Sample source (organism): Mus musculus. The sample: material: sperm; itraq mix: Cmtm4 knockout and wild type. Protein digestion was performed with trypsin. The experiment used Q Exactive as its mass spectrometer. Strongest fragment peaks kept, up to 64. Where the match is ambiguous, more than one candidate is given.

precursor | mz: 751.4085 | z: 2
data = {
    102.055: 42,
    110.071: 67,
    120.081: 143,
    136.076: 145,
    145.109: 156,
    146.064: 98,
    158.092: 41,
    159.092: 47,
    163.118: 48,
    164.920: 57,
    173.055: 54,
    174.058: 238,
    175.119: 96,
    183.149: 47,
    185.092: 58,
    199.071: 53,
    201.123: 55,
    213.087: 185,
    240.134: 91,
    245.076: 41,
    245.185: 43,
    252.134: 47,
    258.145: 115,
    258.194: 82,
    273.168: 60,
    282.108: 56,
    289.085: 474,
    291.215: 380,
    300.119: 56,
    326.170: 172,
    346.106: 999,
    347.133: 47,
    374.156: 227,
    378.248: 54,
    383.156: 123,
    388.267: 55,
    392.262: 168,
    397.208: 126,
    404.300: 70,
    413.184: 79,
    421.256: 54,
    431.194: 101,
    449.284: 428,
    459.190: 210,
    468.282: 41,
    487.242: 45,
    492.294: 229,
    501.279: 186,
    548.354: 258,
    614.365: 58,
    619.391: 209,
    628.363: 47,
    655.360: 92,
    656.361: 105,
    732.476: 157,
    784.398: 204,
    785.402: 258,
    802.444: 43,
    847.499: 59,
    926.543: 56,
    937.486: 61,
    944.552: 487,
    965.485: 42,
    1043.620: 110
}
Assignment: [+42.0106]-MDGIVPDIAVGTK[+144.1021] (prob. 99%)
Elemental formula: C63[13C]3H112N15[15N]O21S
Precursor mass error: +3.0 ppm
Matched intensity: 63%
Source protein: Polypyrimidine tract-binding protein 1 (Ptbp1, P17225)
Residues: 1-13
Observed mass: 1500.802 Da
Residues the ladder does not order: none
Matched peaks: [(145.11, "tag ion"), (146.06, "a1"), (173.06, "internal DG"), (174.06, "b1"), (185.09, "internal PD-CO"), (213.09, "internal PD"), (240.13, "internal VGT-H2O"), (258.15, "internal VGT"), (289.09, "b2"), (291.22, "y1"), (326.17, "internal PDI"), (346.11, "b3"), (392.26, "y2"), (397.21, "internal PDIA"), (431.19, "a4"), (449.28, "y3"), (459.19, "b4"), (548.35, "y4"), (619.39, "y5"), (656.36, "y12-NH3 2+"), (732.48, "y6"), (847.50, "y7"), (926.54, "y8-H2O"), (944.55, "y8"), (1043.62, "y9")]